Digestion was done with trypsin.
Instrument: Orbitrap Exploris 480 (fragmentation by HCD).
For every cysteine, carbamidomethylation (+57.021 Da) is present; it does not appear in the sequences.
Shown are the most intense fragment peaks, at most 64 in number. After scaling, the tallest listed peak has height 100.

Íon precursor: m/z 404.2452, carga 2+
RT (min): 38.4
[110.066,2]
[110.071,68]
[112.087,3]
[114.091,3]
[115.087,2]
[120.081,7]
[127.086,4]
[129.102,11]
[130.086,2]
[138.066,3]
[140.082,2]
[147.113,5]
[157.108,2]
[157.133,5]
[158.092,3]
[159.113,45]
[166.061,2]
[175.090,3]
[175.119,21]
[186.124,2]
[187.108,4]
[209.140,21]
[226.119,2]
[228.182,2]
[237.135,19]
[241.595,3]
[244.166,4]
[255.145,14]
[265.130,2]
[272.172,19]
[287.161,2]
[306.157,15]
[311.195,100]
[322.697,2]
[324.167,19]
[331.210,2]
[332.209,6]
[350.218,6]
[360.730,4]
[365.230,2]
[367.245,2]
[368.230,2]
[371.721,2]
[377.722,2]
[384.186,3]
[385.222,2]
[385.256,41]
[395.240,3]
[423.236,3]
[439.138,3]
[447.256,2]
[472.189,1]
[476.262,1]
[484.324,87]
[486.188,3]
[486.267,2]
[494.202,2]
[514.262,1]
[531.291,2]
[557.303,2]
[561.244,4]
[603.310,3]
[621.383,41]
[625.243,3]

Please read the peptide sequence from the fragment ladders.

The neutral mass calculated from the precursor m/z 404.2452 and charge 2+ is 806.476 Da.

y ions read from the C-terminal end; the starting point is water plus a proton (19.018):
y1 175.119: +156.101 = R
y2 272.172: +97.053 = P
y3 385.256: +113.084 = L/I
y4 484.324: +99.068 = V
y5 621.383: +137.059 = H
Mass difference, last y ion to MH+: 186.10 = a gap that fits S + V (order open)

b ions in order from the N-terminus, measured from a proton (1.007):
b2 187.108: +186.101 = a gap that fits S + V (order open)
b3 324.167: +137.059 = H
b4 423.236: +99.069 = V
Whole peptide (MH+, less water) minus the last b ion: 366.24 = an unresolved gap

Sequence with mass gaps: (186.101 Da)HVLPR. Mass does not tell L from I, so L stands for either.

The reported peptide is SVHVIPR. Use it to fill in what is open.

Gap 186.101 -> SV (186.100)
Its calculated mass is 806.476 Da, and the precursor gives 806.476.

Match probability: 99%
Assignments: 110.071 imm H | 112.087 imm R-NH3 | 157.108 y(1)-H2O | 158.092 y(1)-NH3 | 159.113 a(2) | 175.119 y(1) | 187.108 b(2) | 209.140 internal-VH-CO | 237.135 internal-VH | 255.145 y(2)-NH3 | 272.172 y(2) | 306.157 b(3)-H2O | 311.195 y(5)^2+ | 324.167 b(3) | 350.218 internal-HVI | 360.730 y(6)^2+ | 367.245 y(3)-H2O | 368.230 y(3)-NH3 | 385.256 y(3) | 395.240 parent-H2O^2+ | 423.236 b(4) | 484.324 y(4) | 621.383 y(5)